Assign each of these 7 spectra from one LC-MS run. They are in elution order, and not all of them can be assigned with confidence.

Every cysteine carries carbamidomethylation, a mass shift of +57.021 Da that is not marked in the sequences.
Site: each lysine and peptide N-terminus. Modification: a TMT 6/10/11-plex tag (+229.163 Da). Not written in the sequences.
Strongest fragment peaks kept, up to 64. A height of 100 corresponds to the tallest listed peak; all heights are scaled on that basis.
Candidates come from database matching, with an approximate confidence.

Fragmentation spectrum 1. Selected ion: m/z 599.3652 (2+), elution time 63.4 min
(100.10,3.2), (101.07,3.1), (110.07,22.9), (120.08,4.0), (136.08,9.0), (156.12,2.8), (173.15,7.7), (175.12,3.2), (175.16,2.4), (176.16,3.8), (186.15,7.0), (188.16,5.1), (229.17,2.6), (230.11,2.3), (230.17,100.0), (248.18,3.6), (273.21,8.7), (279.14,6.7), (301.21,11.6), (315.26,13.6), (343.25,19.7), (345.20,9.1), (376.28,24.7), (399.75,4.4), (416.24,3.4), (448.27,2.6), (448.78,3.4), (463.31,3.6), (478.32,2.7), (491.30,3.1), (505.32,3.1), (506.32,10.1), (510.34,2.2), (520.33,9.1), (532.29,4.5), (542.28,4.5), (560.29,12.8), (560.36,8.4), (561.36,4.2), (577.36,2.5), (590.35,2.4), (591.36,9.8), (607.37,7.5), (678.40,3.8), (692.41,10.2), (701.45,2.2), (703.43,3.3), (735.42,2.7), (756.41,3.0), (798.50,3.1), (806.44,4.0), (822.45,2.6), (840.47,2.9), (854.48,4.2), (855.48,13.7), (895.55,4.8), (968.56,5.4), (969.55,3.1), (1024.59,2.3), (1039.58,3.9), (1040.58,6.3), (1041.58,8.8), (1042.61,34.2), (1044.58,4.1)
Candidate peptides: {"LTYAGSK": "65%", "LYTAGSK": "30%"}
Neutral mass: 1196.716 Da
Annotated peaks under the best match: 230.17 (intact tag), 376.28 (y1+), 343.25 (b1+), 855.48 (y6+), 315.26 (a1+), 591.36 (y4+), 520.33 (y3+), 136.08 (immonium Y), 607.37 (b3+), 678.40 (b4+), 463.31 (y2+), 735.42 (b5+), 822.45 (b6+), 590.35 (precursor-H2O++)

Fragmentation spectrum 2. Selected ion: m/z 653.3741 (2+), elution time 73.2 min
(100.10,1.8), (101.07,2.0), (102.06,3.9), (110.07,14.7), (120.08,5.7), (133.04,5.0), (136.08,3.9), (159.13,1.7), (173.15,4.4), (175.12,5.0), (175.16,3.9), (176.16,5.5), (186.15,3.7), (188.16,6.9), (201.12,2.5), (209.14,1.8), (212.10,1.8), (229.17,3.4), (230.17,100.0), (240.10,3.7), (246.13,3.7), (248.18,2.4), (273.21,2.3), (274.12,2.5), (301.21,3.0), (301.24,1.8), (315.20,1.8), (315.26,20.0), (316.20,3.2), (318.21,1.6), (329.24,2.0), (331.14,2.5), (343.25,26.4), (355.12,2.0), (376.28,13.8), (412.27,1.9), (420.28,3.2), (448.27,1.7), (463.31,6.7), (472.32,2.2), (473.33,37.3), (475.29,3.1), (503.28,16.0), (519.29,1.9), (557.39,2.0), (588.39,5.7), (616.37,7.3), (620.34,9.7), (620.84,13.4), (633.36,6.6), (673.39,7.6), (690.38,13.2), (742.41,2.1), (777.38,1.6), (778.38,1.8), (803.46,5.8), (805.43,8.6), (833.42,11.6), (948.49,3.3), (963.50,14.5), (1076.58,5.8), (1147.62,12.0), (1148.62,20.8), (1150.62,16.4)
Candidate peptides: {"ICLGCPK": "99%"}
Monoisotopic mass: 1304.7350 Da
Neutral mass: 1304.734 Da
Annotated peaks: 230.17 (intact tag), 473.33 (y2+), 343.25 (b1+), 315.26 (a1+), 503.28 (b2+), 963.50 (y6+), 376.28 (y1+), 690.38 (y4+), 833.42 (b5+), 805.43 (a5+), 673.39 (b4+), 616.37 (b3+), 633.36 (y3+), 803.46 (y5+), 133.04 (immonium C(cam)), 475.29 (a2+), 331.14 (CLG internal)

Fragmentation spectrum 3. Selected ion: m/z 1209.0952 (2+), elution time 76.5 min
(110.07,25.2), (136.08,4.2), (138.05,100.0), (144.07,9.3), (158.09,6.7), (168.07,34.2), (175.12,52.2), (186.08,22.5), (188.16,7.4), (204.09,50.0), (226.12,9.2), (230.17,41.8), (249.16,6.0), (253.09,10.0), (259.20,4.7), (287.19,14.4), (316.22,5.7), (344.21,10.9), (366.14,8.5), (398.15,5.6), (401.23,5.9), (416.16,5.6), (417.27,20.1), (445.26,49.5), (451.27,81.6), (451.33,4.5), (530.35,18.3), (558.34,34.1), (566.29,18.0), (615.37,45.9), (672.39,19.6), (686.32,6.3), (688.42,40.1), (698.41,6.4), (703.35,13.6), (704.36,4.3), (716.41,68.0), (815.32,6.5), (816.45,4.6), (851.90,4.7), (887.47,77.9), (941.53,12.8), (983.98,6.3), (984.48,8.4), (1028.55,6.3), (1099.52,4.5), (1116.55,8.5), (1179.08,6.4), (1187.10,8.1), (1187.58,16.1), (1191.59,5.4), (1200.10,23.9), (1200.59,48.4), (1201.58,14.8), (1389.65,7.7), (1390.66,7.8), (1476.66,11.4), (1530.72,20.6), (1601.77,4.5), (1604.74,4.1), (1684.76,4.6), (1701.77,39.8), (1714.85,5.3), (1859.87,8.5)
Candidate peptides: {"GGTLGTPQSGSENDALHDYLR": "99%"}
Monoisotopic mass: 2416.1822 Da
Neutral mass: 2416.176 Da
Annotated peaks: 451.27 (y3+), 887.47 (y7+), 716.41 (b6+), 175.12 (y1+), 445.26 (b3+), 1200.59 (precursor-NH3++), 615.37 (b5+), 230.17 (intact tag), 688.42 (a6+), 1701.77 (y15+), 558.34 (b4+), 110.07 (immonium H), 1200.10 (precursor-H2O++), 1530.72 (b14+), 417.27 (a3+), 530.35 (a4+), 566.29 (y4+), 287.19 (b1+), 703.35 (y5+), 941.53 (b8+), 1476.66 (y13+), 344.21 (b2+), 253.09 (HD internal), 226.12 (PQ internal), 1116.55 (y9+), 1859.87 (y17+), 984.48 (y8-H2O+), 1390.66 (y12+ iso1), 1389.65 (y12+), 158.09 (y1-NH3+), 698.41 (b6-H2O+), 686.32 (y5-NH3+), 983.98 (b18++), 1028.55 (b9+), 316.22 (a2+), 416.16 (HDY internal), 1714.85 (b16+), 259.20 (a1+), 816.45 (y6+), 1684.76 (y15-NH3+), 1099.52 (y9-NH3+), 1601.77 (b15+), 136.08 (immonium Y), 1604.74 (y14+)

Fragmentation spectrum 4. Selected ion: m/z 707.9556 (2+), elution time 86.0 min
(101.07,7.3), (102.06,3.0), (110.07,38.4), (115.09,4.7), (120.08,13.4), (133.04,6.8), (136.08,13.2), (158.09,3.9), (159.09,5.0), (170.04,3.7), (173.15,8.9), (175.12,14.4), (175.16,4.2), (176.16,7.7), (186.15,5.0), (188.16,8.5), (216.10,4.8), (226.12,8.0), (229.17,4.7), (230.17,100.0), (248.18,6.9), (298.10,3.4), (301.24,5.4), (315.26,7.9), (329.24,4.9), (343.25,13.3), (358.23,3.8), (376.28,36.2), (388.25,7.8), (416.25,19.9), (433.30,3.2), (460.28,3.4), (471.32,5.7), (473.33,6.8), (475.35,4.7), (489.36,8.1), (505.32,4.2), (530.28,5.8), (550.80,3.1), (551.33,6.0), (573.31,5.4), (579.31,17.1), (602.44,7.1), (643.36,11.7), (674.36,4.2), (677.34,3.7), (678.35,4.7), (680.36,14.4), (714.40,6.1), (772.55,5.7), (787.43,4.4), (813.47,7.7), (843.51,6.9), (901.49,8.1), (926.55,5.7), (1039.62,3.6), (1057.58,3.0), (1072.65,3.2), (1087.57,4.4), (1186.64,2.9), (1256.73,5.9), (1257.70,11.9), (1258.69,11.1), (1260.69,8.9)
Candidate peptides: {"LQGDAVLLK": "99%"}
Monoisotopic mass: 1413.8961 Da
Neutral mass: 1413.897 Da
Annotated peaks: 230.17 (intact tag), 376.28 (y1+), 343.25 (b1+), 643.36 (b4+), 489.36 (y2+), 315.26 (a1+), 813.47 (b6+), 101.07 (immonium Q), 602.44 (y3+), 714.40 (b5+), 772.55 (y5+), 471.32 (b2+), 926.55 (b7+), 1072.65 (y8+)
Probable second peptide in the scan: VEDTLNLNLR (2+), giving 175.12 (y1+), 573.31 (b3+), 674.36 (b4+), 843.51 (y7+), 901.49 (b6+)

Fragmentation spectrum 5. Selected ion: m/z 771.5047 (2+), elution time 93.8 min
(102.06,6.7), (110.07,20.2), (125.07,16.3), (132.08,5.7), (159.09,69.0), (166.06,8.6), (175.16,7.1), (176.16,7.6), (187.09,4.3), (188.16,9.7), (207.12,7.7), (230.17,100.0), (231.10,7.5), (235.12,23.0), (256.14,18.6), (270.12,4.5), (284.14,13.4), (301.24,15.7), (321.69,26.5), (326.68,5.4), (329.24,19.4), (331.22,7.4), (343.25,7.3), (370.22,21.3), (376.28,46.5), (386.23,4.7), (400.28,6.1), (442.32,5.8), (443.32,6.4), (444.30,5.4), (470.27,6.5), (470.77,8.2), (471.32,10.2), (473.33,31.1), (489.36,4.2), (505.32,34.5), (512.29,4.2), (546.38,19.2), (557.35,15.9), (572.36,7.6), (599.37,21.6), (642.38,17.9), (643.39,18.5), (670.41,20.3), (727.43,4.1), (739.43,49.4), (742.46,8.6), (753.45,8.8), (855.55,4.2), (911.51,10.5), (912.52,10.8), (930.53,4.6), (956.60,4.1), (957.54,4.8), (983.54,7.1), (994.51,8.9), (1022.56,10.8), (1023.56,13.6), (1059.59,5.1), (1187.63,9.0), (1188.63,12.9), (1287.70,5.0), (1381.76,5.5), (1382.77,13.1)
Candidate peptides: {"TIQAVLTIPK": "90%"}
Monoisotopic mass: 1540.9958 Da
Neutral mass: 1540.995 Da
Annotated peaks: 230.17 (intact tag), 376.28 (y1+), 473.33 (y2+), 643.39 (b4+), 742.46 (b5+), 572.36 (b3+), 331.22 (b1+), 444.30 (b2+), 855.55 (b6+), 956.60 (b7+)
Probable second peptide in the scan: LGAQATWTEVPWPHEK (3+), giving 400.28 (b2+), 505.32 (y2+), 599.37 (b4+), 642.38 (y3+), 670.41 (b5+), 739.43 (y4+), 957.54 (b7+), 1022.56 (y6+), 1187.63 (b9+)

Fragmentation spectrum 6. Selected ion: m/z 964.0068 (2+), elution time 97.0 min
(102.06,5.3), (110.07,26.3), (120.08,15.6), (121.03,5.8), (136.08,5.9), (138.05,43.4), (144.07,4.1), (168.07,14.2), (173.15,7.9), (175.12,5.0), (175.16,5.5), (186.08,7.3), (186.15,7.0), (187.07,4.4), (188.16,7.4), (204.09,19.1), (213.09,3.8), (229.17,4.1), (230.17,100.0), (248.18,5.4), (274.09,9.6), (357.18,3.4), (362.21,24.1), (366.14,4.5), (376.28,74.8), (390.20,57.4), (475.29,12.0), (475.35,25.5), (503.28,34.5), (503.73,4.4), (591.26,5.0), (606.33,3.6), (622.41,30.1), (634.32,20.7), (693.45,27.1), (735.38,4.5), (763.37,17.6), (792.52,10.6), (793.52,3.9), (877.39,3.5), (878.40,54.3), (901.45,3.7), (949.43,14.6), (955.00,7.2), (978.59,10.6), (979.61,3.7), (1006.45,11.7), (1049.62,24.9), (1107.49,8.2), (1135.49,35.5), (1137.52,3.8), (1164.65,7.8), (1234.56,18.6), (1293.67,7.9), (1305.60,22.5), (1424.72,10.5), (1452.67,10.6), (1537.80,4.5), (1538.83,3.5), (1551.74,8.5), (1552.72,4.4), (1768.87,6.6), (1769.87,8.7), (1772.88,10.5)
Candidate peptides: {"CLMEDAGEVAFVK": "99%"}
Monoisotopic mass: 1925.9997 Da
Neutral mass: 1925.999 Da
Annotated peaks: 230.17 (intact tag), 376.28 (y1+), 390.20 (b1+), 878.40 (b5+), 1135.49 (b8+), 503.28 (b2+), 622.41 (y3+), 693.45 (y4+), 475.35 (y2+), 1049.62 (y8+), 362.21 (a1+), 1305.60 (b10+), 634.32 (b3+), 1234.56 (b9+), 763.37 (b4+), 120.08 (immonium F), 949.43 (b6+), 475.29 (a2+), 1006.45 (b7+), 792.52 (y5+), 978.59 (y7+), 1452.67 (b11+), 1424.72 (y11+), 1551.74 (b12+), 1107.49 (a8+), 1293.67 (y10+), 1164.65 (y9+), 955.00 (precursor-H2O++), 102.06 (immonium E), 1537.80 (y12+), 735.38 (a4+), 187.07 (DA internal), 606.33 (a3+), 357.18 (AGEV internal)

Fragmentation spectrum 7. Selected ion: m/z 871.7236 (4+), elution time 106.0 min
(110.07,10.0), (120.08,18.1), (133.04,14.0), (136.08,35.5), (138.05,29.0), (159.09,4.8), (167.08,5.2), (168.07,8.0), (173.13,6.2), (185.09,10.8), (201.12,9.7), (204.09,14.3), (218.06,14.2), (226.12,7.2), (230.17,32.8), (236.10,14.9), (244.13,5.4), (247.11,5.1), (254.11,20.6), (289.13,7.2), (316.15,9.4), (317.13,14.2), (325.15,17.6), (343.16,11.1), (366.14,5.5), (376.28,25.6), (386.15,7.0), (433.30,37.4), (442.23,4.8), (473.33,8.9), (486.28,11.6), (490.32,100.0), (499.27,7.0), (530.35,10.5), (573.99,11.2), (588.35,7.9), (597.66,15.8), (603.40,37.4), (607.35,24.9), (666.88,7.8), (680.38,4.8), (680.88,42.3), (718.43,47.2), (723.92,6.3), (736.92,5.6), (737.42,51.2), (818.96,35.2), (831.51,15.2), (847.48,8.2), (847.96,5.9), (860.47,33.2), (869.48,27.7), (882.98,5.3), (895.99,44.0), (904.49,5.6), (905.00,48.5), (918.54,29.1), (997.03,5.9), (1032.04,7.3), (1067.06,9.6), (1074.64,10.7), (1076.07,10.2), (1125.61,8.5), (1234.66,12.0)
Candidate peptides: {"GPDKDIEFIYTAPSSAVCGVSLDIGGK": "99%"}
Monoisotopic mass: 3482.8576 Da
Neutral mass: 3482.865 Da
Annotated peaks: 490.32 (y3+), 737.42 (b9++), 905.00 (b12++), 718.43 (y5+), 895.99 (b12-H2O++), 680.88 (b8++), 433.30 (y2+), 603.40 (y4+), 136.08 (immonium Y), 818.96 (b10++), 860.47 (b11-H2O++), 230.17 (intact tag), 918.54 (y7+), 869.48 (b11++), 376.28 (y1+), 607.35 (b7++), 120.08 (immonium F), 831.51 (y6+), 317.13 (VCG internal), 218.06 (CG internal), 133.04 (immonium C(cam)), 1234.66 (y10+), 486.28 (b5++), 343.16 (APSS internal), 185.09 (PS internal), 1074.64 (y9+), 1076.07 (b16++), 201.12 (SL internal), 1067.06 (b16-H2O++), 316.15 (SLD internal), 1125.61 (b17++), 1032.04 (b15-NH3++), 226.12 (GVS-H2O internal), 499.27 (b3+), 173.13 (SL-CO internal), 997.03 (b14++), 244.13 (GVS internal), 167.08 (PS-H2O internal), 442.23 (PSSAV internal)

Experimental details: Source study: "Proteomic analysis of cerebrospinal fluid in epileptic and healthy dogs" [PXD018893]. The sample is from Canis lupus familiaris. Cerebrospinal fluid proteomes of healthy dogs, dogs with idiopathic epilepsy with or without antiepileptic medication, and dogs with seizures due to structural brain abnormalities were compared. Individual samples were TMT-labelled and multiplexed with a pooled internal standard. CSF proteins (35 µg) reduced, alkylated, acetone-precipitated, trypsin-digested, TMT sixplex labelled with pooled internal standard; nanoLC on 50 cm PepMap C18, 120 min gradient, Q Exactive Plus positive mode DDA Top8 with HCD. Experimental condition: material: cerebrospinal fluid. Protein digestion was performed with trypsin. Acquisition was done on Q Exactive Plus.